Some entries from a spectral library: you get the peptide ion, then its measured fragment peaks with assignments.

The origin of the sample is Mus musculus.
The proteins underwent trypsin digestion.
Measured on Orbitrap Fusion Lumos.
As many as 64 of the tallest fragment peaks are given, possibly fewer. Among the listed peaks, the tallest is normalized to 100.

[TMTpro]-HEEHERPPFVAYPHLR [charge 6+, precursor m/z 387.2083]
110.071	42	imm(H)
119.049	4	?
120.081	15	imm(F)
136.075	57	imm(Y)
136.974	8	?
154.985	9	?
175.119	24	y1
193.138	5	?
207.113	14	?
213.134	11	y3^2
221.640	15	b1^2
230.961	5	?
235.119	20	int PH
248.939	18	?
248.971	40	?
251.150	4	int HL
266.982	8	?
267.108	5	int EH
270.479	9	?
281.395	4	?
286.162	7	b2^2
287.137	100	?
288.203	20	y2
305.214	17	whole tag
308.975	29	?
313.204	4	?
318.421	4	?
321.209	16	?
322.241	7	?
331.114	5	?
334.241	13	?
346.149	5	?
350.682	12	b3^2
378.276	11	?
393.537	4	?
397.878	4	?
408.235	4	y3-NH3
414.278	26	a1
415.201	4	?
425.262	31	y3
442.273	19	b1
451.319	5	?
488.584	4	b9^3
505.288	5	y4-NH3
522.314	94	y4
522.357	4	?
553.273	5	b6-NH3^2
599.331	4	?
685.380	8	y5
700.358	8	b3
718.373	6	?
732.874	7	?
736.389	9	?
756.416	11	y6
837.421	4	b4
1122.562	32	b6
1159.750	8	?
1219.614	31	b7
1230.662	4	?
1284.891	49	?
1288.672	45	?
1435.741	13	?
1612.092	8	?
1848.696	4	?
Match confidence: confident

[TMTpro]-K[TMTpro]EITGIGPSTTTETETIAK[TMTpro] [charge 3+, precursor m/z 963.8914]
114.093	4	?
123.330	4	?
153.088	6	?
174.130	5	?
175.118	12	?
178.167	5	?
218.581	5	?
230.170	12	?
233.429	6	?
236.790	5	?
238.678	6	?
241.223	5	?
241.684	5	?
260.270	5	?
267.407	6	?
302.195	7	?
305.213	10	whole tag
323.145	7	?
333.652	6	?
371.762	6	?
388.286	6	?
392.245	10	?
396.380	6	?
451.318	34	y1
522.356	29	y2
548.372	8	?
554.312	7	?
569.357	11	b5^2
611.905	9	?
635.438	14	y3
641.334	19	?
715.756	6	?
736.485	11	y4
746.454	8	b9^2
815.585	7	?
817.920	20	?
865.532	8	y5
889.023	8	b12-H2O^2
932.005	7	?
943.140	10	?
966.576	10	y6
979.633	8	b3
1010.387	8	?
1059.520	6	?
1078.075	8	?
1095.630	8	y7
1119.116	9	b16-H2O^2
1192.590	100	?
1223.830	7	?
1241.571	8	?
1250.792	36	b6
1256.589	30	?
1307.804	8	?
1307.818	21	b7
1327.142	7	?
1366.270	8	?
1368.286	14	?
1419.826	7	?
1457.691	9	?
1462.749	7	?
1463.716	11	?
1532.571	7	?
1560.917	8	?
2871.645	10	?
Match confidence: confident